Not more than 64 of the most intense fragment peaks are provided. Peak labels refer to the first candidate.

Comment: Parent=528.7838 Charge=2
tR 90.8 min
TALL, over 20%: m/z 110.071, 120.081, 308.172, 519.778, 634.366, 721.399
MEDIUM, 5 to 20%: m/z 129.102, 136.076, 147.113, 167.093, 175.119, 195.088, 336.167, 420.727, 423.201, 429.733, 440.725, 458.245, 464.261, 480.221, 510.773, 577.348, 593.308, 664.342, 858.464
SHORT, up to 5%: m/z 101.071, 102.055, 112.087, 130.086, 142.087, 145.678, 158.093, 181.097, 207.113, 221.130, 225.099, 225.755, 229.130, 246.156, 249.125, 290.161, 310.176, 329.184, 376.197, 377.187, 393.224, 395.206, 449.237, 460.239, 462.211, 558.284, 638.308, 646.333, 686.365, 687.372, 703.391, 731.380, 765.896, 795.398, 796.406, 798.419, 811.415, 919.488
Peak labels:
110.07	immonium H
112.09	immonium R-17
120.08	immonium F
142.09	b1
158.09	y1-17
167.09	GH-28 internal
175.12	y1
181.10	b2-18
195.09	GH internal
225.10	HS internal
229.13	y2-17
246.16	y2
308.17	a3
329.18	SGLA internal
336.17	b3
376.20	y3-17
393.22	y3
395.21	a4
420.73	y8-18^2+
423.20	b4
429.73	y8^2+
449.24	y9-18^2+
458.25	y9^2+
462.21	b5-18
464.26	y4
480.22	b5
519.78	parent-18^2+
577.35	y5
593.31	b6
634.37	y6
646.33	b7-18
664.34	b7
703.39	y7-18
721.40	y7
811.42	b8
858.46	y8
Assignment: [+27.9949]-IGHSGLAFAR, probability 0.90
PTMs: formylation on the N-terminus
Formula: C47H73N15O13
Intensity explained: 82%
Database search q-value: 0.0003
Source protein: Large ribosomal subunit protein uL13m (MRPL23, Q12487)
Taxon: Saccharomyces cerevisiae

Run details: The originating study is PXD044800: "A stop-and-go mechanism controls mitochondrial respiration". The sample was taken from Saccharomyces cerevisiae. The study asks how assembly of respiratory complex IV and ATP synthase (complex V) is coordinated in yeast mitochondria, identifying the protein Mra1 as a brake on complex IV assembly. Mitochondria from wild-type and knockout yeast were analysed by complexome profiling (blue-native gel slices) and by differential label-free proteomics of triplicate mitochondrial preparations. Sample details: material: mitochondria. The proteins underwent trypsin digestion. The instrument in this experiment was Orbitrap Exploris 480.